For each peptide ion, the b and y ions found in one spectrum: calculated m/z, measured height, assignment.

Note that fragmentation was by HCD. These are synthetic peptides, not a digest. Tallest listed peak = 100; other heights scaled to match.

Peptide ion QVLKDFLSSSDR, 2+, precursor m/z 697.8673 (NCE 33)
175.119 40 y1+
228.134 35 b2+
290.146 2 y2+
341.218 11 b3+
377.178 4 y3+
464.210 12 y4+
527.762 24 y9++
551.242 38 y5+
584.304 16 y10++
633.838 4 y11++
664.326 28 y6+
731.409 2 b6+
811.394 60 y7+
926.421 100 y8+
1054.516 49 y9+
1167.600 60 y10+
1266.669 3 y11+

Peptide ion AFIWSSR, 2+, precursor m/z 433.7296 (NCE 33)
175.119 9 y1+
219.113 35 b2+
262.151 3 y2+
268.135 1 y4++
324.677 2 y5++
332.197 1 b3+
349.183 33 y3+
535.262 100 y4+
648.346 69 y5+
795.415 3 y6+

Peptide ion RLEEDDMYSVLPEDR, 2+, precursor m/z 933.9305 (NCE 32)
175.119 100 y1+
290.146 56 y2+
399.235 6 b3+
516.241 35 y4+
629.325 9 y5+
643.305 49 b5+
758.332 83 b6+
1109.530 74 y9+
1139.467 9 b9+
1224.557 41 y10+
1238.536 21 b10+
1339.583 10 y11+
1351.620 27 b11+
1692.742 35 b14+

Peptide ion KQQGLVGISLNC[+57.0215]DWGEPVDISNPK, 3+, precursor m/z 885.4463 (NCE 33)
147.113 9 y1+
244.166 27 y2+
257.161 5 b2+
358.208 15 y3+
385.219 6 b3+
435.240 21 y8++
442.241 4 b4+
445.241 25 y4+
555.325 12 b5+
558.325 18 y5+
649.848 3 b12++
654.393 22 b6+
673.352 25 y6+
711.415 10 b7+
772.420 11 y7+
824.499 26 b8+
828.912 5 b15++
869.473 100 y8+
911.531 11 b9+
998.515 10 y9+
1024.615 7 b10+
1055.537 45 y10+
1135.560 4 y21++
1138.658 4 b11+
1241.616 9 y11+
1356.643 5 y12+
1413.715 9 b13+

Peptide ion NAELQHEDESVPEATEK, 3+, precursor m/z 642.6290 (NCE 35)
147.113 16 y1+
186.087 23 b2+
276.155 7 y2+
315.130 13 b3+
337.671 36 y6++
377.203 14 y3+
448.240 18 y4+
469.204 2 b8++
533.725 3 b9++
577.283 13 y5+
674.336 100 y6+
685.807 11 y12++
693.331 5 b6+
773.404 5 y7+
806.378 5 y14++
822.374 4 b7+
860.436 6 y8+
870.900 4 y15++
906.418 7 y16++
937.401 5 b8+
1066.444 3 b9+
1104.505 6 y10+
1153.476 7 b10+
1233.548 5 y11+

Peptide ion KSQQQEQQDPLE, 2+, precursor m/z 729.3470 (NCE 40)
148.060 27 y1+
216.134 14 b2+
261.145 71 y2+
344.193 22 b3+
358.197 100 y3+
365.180 10 b6++
429.209 4 b7++
472.251 22 b4+
473.224 13 y4+
493.239 3 b8++
550.752 5 b9++
600.310 30 b5+
729.341 37 y6+
729.353 37 b6+
857.411 25 b7+
985.470 11 b8+
1100.497 51 b9+

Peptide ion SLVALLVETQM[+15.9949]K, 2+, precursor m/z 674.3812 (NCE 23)
147.113 8 y1+
201.123 33 b2+
294.148 10 y2+
300.192 39 b3+
371.229 41 b4+
422.207 16 y3+
432.728 1 y7++
484.313 56 b5+
489.270 4 y8++
523.254 43 y4+
524.789 4 y9++
574.323 20 y10++
597.397 48 b6+
630.865 1 y11++
652.297 62 y5+
696.465 24 b7+
751.365 100 y6+
825.508 12 b8+
864.450 85 y7+
926.556 7 b9+
977.534 39 y8+
1048.571 46 y9+
1054.614 2 b10+
1147.639 14 y10+
1201.650 6 b11+

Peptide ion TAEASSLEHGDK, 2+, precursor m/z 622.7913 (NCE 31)
147.113 6 y1+
173.092 100 b2+
262.140 5 y2+
302.135 51 b3+
319.161 14 y3+
373.172 12 b4+
393.193 2 y7++
436.709 8 y8++
456.220 26 y4+
472.228 11 y9++
536.749 45 y10++
572.267 27 y11++
585.263 16 y5+
660.320 3 b7+
698.347 14 y6+
785.379 33 y7+
872.411 79 y8+
926.421 8 b9+
943.448 76 y9+
1072.491 66 y10+
1098.470 3 b11+
1143.528 6 y11+

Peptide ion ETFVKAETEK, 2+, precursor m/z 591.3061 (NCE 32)
147.113 74 y1+
231.098 25 b2+
276.155 19 y2+
377.203 16 y3+
378.166 30 b3+
476.261 49 y8++
506.246 18 y4+
526.785 42 y9++
577.283 60 y5+
705.378 100 y6+
804.446 71 y7+
951.515 32 y8+

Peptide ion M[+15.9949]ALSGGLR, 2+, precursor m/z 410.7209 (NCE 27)
175.119 5 y1+
219.080 34 b2+
245.143 1 y5++
288.203 1 y2+
301.685 2 y6++
332.164 25 b3+
345.224 6 y3+
402.246 22 y4+
419.196 2 b4+
489.278 100 y5+
602.362 72 y6+
673.399 21 y7+

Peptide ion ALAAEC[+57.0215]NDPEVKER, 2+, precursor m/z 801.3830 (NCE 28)
175.119 10 y1+
185.128 21 b2+
256.166 34 b3+
304.162 12 y2+
327.203 12 b4+
432.257 19 y3+
456.245 10 b5+
531.325 11 y4+
573.764 13 y9++
616.276 4 b6+
638.285 17 y10++
660.367 1 y5+
673.804 44 y11++
709.322 62 y12++
730.319 2 b7+
757.420 100 y6+
765.865 10 y13++
845.346 27 b8+
872.447 12 y7+
986.490 18 y8+
1071.441 3 b10+
1146.521 37 y9+
1170.510 5 b11+
1275.563 27 y10+
1298.604 1 b12+
1346.600 15 y11+
1417.638 9 y12+
1427.647 4 b13+